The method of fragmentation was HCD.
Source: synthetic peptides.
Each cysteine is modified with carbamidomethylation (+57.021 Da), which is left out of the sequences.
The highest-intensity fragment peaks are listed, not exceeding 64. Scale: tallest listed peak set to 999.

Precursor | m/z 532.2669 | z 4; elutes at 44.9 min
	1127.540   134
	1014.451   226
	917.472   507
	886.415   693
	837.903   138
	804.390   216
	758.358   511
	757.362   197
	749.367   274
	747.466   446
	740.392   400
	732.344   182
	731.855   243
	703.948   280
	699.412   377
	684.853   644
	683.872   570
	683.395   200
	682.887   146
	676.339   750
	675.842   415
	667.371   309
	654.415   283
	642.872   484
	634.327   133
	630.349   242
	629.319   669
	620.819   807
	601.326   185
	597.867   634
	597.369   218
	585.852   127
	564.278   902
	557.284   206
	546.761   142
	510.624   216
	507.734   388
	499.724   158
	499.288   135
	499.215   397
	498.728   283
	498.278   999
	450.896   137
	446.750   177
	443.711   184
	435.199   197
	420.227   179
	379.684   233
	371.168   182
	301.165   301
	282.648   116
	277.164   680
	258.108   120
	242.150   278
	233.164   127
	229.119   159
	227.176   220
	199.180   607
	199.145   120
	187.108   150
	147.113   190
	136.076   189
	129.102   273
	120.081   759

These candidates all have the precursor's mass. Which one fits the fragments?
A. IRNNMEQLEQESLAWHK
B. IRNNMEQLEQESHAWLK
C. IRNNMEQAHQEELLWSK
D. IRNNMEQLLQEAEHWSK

The answer is D.

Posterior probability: 0.99
Labelled peaks:
y1+	147.113
y3+	420.227
y4+	557.284
y6+	757.362
y8+	1014.451
y8++	507.734
y9+	1127.540
y9++	564.278
y11++	684.853
y12++	749.367
b4+	498.278
b5+	629.319
b6+	758.358
b6++	379.684
b7+	886.415
b7++	443.711
b10++	620.819
y1-H2O+	129.102
y8-H2O++	498.728
y8-NH3++	499.215
y11-H2O++	675.842
b6-NH3++	371.168
b7-NH3++	435.199
b11-H2O++	676.339
a5+	601.326
int LL-CO	199.180
int LL	227.176
int QL	242.150
int EQ	258.108